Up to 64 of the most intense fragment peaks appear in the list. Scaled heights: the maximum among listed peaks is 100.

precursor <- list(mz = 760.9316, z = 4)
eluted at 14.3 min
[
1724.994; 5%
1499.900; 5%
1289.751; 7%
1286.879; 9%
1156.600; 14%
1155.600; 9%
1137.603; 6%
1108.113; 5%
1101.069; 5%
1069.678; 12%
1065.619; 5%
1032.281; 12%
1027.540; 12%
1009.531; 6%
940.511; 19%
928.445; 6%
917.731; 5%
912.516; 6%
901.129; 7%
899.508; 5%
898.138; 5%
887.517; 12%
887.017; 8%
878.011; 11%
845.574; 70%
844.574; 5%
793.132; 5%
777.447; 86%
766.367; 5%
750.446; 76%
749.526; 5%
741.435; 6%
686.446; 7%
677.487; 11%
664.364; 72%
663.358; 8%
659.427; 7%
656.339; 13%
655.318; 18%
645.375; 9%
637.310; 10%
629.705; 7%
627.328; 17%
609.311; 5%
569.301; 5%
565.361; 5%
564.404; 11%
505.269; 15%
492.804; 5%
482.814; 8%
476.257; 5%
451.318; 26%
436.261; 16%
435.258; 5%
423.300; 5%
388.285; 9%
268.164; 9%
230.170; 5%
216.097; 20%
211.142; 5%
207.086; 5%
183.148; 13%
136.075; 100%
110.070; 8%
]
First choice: [TMTpro]-MLDLYSQISSVPIGYSHPALLK[TMTpro] - 0.99
Formula: C128[13C]14H228N28[15N]4O38S; Monoisotopic mass: 3039.6964 Da; Precursor error: +0.3 ppm; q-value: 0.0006; Protein match: 4-aminobutyrate aminotransferase, mitochondrial (ABAT, P80404)
Assigned peaks:
| m/z | ion |
|---|---|
| 451.318 | y1 |
| 564.404 | y2 |
| 677.487 | y3 |
| 845.574 | y5 |
| 1069.678 | y7 |
| 1289.751 | y9 |
| 645.375 | y9^2+ |
| 1499.900 | y11 |
| 750.446 | y11^2+ |
| 887.017 | y14^2+ |
| 436.261 | b1 |
| 664.364 | b3 |
| 777.447 | b4 |
| 940.511 | b5 |
| 1027.540 | b6 |
| 1155.600 | b7 |
| 741.435 | y11-H2O^2+ |
| 878.011 | y14-H2O^2+ |
| 1009.531 | b6-H2O |
| 1137.603 | b7-H2O |
| 912.516 | a5 |
| 183.148 | int. PI-CO |
| 211.142 | int. PI |
| 216.097 | int. SQ |
| 268.164 | int. PIG |
| 655.318 | int. PIGYSH |
| 110.070 | imm. H |
| 136.075 | imm. Y |
| 887.517 | y14^2+ isotope |

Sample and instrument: The sample originates from Homo sapiens. Conditions of this sample: run type: fraction series; material: spinal cord tissue; extract: high-pH reversed-phase peptide fraction; fraction: 43. Protease: trypsin. Peptides were fragmented with HCD and the spectra were recorded on Orbitrap Astral.